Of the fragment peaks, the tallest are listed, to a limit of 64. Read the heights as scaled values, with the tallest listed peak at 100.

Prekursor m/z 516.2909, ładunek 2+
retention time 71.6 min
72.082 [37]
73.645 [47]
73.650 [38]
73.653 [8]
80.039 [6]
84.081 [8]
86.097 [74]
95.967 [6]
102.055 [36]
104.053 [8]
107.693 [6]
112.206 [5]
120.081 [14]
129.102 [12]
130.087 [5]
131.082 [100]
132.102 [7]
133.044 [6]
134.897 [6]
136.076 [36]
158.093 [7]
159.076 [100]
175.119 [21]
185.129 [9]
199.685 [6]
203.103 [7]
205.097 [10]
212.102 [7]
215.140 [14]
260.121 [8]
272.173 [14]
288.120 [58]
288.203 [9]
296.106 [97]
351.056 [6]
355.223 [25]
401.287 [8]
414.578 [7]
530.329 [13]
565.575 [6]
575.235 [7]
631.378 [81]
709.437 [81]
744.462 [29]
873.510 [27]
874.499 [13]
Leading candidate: SAEITEIIR
How sure: 99%
Formula: C44H78N12O16
Theoretical neutral mass: 1030.5659 Da
Share of listed intensity explained: 51%
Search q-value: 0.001
Protein: Vinculin (NEMVEDRAFT_v1g245872, A7SKI3)
Cleavage: one end was not made by the enzyme
Stretches of unproven order: S1-A2
Matched peaks: 175.119 is y1+ | 288.203 is y2+ | 401.287 is y3+ | 530.329 is y4+ | 631.378 is y5+ | 744.462 is y6+ | 873.510 is y7+ | 159.076 is b2+ | 288.120 is b3+ | 158.093 is y1-NH3+ | 131.082 is a2+ | 260.121 is a3+ | 215.140 is internal IT | 86.097 is imm L/I | 102.055 is imm E

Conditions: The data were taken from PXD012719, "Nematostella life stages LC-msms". The analysed material came from Nematostella vectensis. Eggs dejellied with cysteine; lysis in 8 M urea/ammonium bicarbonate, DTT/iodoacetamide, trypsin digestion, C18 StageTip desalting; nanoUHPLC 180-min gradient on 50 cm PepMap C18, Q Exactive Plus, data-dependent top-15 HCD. The digestion used trypsin. The method of fragmentation was HCD.